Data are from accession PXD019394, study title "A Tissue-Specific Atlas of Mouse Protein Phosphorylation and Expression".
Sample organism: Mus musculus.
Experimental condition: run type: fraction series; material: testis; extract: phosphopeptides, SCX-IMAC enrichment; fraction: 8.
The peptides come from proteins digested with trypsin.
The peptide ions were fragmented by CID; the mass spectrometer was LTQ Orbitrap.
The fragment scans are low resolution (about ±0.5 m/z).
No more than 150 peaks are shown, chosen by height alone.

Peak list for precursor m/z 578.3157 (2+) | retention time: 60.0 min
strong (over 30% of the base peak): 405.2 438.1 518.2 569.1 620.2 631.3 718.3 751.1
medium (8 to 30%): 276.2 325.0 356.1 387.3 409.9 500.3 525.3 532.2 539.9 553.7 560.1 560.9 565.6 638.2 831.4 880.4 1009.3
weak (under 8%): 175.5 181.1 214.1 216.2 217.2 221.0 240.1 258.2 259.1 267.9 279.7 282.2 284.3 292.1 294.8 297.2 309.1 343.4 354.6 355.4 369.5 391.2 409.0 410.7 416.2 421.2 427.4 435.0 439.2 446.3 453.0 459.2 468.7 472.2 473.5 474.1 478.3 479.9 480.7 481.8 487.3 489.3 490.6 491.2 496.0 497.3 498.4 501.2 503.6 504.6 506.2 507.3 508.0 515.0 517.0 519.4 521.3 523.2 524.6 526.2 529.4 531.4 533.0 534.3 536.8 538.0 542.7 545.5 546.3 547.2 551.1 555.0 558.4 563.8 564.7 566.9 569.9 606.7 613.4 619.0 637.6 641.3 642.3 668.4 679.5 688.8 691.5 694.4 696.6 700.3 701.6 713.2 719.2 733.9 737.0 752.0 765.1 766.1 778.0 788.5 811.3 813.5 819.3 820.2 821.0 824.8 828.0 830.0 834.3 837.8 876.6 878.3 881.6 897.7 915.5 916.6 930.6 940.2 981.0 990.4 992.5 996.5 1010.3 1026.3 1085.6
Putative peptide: [-17.0265]-QNVLSLLEEK
Estimated probability: 99%
Also possible: none in contention
PTMs: cyclisation to pyroglutamate on the N-terminus | Formula: C51H86N12O18 | Precursor error: -1.3 ppm | Bond coverage: 7 of 9 | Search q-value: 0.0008 | Protein match: Fibronectin type 3 and ankyrin repeat domains 1 protein (Fank1, Q9DAM9) | Location: 324-333 | Protein's organism: Mus musculus | Observed mass: 1154.617 Da | Order taken from the database: Q1-V3
Matched peaks: y2 (276.2), a3 (297.2), b3 (325.0), y3 (405.2), b4-NH3 (421.2), b4 (438.1), b4 isotope (439.2), y4-H2O (500.3), y4-H2O isotope (501.2), b5-H2O (507.3), y4 (518.2), y4 isotope (519.4), b5 (525.3), b5 isotope (526.2), parent-H2O++ (569.1), b6-H2O (620.2), y5 (631.3), b6 (638.2), y6-H2O (700.3), y6 (718.3), y6 isotope (719.2), b7 (751.1), b7 isotope (752.0), y7 (831.4), b8 (880.4), b9 (1009.3), b9 isotope (1010.3)